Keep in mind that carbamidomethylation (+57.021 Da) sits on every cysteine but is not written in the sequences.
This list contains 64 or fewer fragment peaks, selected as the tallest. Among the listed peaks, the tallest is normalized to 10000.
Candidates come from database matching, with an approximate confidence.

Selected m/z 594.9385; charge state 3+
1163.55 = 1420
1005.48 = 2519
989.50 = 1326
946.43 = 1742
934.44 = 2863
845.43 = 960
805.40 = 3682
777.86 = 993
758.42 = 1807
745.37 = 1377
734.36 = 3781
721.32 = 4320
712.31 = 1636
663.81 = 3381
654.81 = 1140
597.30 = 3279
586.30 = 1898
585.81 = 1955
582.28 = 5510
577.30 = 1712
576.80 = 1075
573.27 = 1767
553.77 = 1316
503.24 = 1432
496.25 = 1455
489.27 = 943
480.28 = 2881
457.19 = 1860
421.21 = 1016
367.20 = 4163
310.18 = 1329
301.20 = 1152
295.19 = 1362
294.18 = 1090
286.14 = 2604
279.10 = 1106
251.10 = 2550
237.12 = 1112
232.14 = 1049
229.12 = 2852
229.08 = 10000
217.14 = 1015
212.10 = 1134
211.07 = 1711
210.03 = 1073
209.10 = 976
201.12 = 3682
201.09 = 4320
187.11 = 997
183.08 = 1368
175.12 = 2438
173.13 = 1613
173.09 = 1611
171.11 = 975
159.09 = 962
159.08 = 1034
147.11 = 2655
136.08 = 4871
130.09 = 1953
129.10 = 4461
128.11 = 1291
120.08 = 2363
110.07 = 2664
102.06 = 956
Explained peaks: {"y1 +R": 175.12, "y2 +G": 232.14, "y4 +TY": 496.25, "y5 +T": 597.30, "y6 +H": 734.36, "y7 +A": 805.40, "y8 +E": 934.44, "y9 +A": 1005.48, "y9++": 503.24, "y10++ +T": 553.77, "y11 +G": 1163.55, "y11++": 582.28, "y12++ +Y": 663.81, "y13++ +D": 721.32, "y14++ +I": 777.86, "b2 +(ac)-AD": 229.08, "b4 +ID": 457.19, "y11-H2O++": 573.27, "y12-H2O++": 654.81, "y13-H2O++": 712.31, "b2-H2O": 211.07, "a2": 201.09, "GT internal": 159.08, "TA internal": 173.09, "DI-CO internal": 201.12, "AH internal": 209.10, "DI internal": 229.12, "DY-CO internal": 251.10, "DY internal": 279.10, "immonium E": 102.06, "immonium H": 110.07, "immonium Y": 136.08}
Leading candidate: (ac)-ADIDYGTAEAHTTYGR
Estimated probability: 80%
Measured neutral mass: 1781.794 Da

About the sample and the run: The biological source of the sample is Cohnella sp. Sample conditions: strain: 56 VKM B-36720; genome: JAZDQE000000000; material: culture supernatant (secretome); extract: in-gel tryptic digest. The digestion used trypsin. The instrument in this experiment was Q Exactive HF; ions were fragmented by HCD.